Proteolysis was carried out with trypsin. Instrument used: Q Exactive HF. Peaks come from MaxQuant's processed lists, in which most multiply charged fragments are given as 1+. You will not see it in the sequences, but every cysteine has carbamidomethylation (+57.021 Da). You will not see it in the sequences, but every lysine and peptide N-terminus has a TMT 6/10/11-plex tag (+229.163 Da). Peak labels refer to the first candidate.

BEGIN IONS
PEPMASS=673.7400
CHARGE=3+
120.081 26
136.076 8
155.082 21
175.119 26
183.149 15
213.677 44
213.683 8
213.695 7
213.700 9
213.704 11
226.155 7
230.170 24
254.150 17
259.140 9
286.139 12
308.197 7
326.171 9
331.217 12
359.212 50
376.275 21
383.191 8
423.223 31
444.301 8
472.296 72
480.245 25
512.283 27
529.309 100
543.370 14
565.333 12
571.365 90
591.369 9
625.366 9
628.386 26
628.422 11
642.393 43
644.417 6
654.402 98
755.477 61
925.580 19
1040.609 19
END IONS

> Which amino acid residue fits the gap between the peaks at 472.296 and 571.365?
The gap amounts to 99.069; the matching residue is valine (V) at residue mass 99.068.

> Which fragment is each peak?
175.12 [y1], 529.31 [y5], 642.39 [y6], 755.48 [y7], 925.58 [y9], 1040.61 [y10], 359.21 [b1], 472.30 [b2], 571.37 [b3], 259.14 [y2-17], 512.28 [y5-17], 625.37 [y6-17], 654.40 [b4-18], 331.22 [a1], 444.30 [a2], 543.37 [a3], 155.08 [int PG], 254.15 [int PGV], 286.14 [int LDG], 308.20 [int PPL], 326.17 [int PLD], 383.19 [int PLDG], 423.22 [int PPLD], 480.25 [int PPLDG], 230.17 [tag ion]

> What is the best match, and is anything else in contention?
ELVTPPLDGLILPGVTR
Reliability: 0.99
Lower-ranked matches: none in contention

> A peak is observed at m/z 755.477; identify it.
m/z 755.477 corresponds to y7, i.e. the last 7 residues (ILPGVTR), charge 1+.

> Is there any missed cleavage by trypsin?
No site was missed.